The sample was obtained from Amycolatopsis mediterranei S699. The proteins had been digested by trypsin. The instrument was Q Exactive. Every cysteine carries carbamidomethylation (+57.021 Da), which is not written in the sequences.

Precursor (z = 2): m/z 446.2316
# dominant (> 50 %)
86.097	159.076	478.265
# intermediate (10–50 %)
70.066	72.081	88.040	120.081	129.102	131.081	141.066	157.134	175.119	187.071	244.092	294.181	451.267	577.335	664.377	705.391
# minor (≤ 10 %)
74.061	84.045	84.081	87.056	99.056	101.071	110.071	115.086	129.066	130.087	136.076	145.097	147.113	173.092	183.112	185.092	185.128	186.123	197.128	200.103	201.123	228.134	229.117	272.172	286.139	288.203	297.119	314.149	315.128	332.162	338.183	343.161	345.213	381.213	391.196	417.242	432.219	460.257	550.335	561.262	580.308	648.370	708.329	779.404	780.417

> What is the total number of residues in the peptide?
9 amino acid residues.

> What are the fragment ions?
mz,ion
70.07,Imm-P
72.08,Imm-V
84.08,Imm-K-NH3
88.04,a1
101.07,int(AG-CO)
120.08,Imm-F
129.07,int(AG)
129.10,y1-H2O
130.09,y1-NH3
147.11,y1
159.08,a2
185.09,int(PS)
187.07,b2
197.13,int(VP)
200.10,int(AGA)
228.13,int(GAV)
244.09,b3
294.18,y2
297.12,b4-H2O
314.15,int(PSF-H2O)
315.13,b4
332.16,int(PSF)
381.21,y3
460.26,y4-H2O
478.27,y4
577.34,y5
648.37,y6
705.39,y7

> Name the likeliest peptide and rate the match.
DAGAVPSFK, 0.99
Likely interfering peptide: LDNVIYR, 2+, precursor 446.75. Ions: y1 175.12, b2 229.12, y2 338.18, b3 343.16, y3 451.27, y4 550.34, y5 664.38, y6 779.40